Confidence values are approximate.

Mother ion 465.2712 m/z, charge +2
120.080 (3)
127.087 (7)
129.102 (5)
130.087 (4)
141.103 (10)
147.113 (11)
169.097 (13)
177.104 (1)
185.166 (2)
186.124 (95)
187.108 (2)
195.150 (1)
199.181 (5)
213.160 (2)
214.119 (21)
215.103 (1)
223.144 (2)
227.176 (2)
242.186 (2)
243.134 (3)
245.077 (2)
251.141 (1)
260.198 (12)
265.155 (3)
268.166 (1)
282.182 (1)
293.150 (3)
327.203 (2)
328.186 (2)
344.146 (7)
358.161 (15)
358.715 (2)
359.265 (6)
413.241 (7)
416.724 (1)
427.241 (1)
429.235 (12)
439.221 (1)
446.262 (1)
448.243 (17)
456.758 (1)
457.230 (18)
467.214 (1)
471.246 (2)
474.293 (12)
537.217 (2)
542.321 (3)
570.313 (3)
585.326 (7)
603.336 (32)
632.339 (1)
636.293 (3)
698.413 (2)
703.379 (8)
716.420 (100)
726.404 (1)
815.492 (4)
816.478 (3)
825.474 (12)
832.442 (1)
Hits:
  NVLEDVIK, 99%
Modifications: none; Precursor error: +5.3 ppm; Matched intensity: 74%; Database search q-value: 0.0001; Source protein: Cell division protein FtsZ (ftsz2, Q6LX52); Precursor neutral mass: 928.528 Da; Order not fixed by the main ion series: none
Assignments: 147.113 (y(1)), 260.198 (y(2)), 359.265 (y(3)), 474.293 (y(4)), 603.336 (y(5)), 716.420 (y(6)), 358.715 (y(6) 2+), 815.492 (y(7)), 214.119 (b(2)), 327.203 (b(3)), 129.102 (y(1)-H2O), 130.087 (y(1)-NH3), 242.186 (y(2)-H2O), 585.326 (y(5)-H2O), 698.413 (y(6)-H2O), 439.221 (b(4)-NH3), 186.124 (a(2)), 456.758 (precursor-NH3 2+), 185.166 (internal-VL-CO), 187.108 (internal-DV-CO), 213.160 (internal-VL), 215.103 (internal-DV), 243.134 (internal-LE), 245.077 (internal-ED), 328.186 (internal-DVI), 344.146 (internal-EDV), 358.161 (internal-LED), 457.230 (internal-VLED)

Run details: Species in the dataset: Nitratidesulfovibrio vulgaris str. Hildenborough and Methanococcus maripaludis S2. Digested with trypsin. Recorded with HCD fragmentation (instrument: Orbitrap Exploris 480).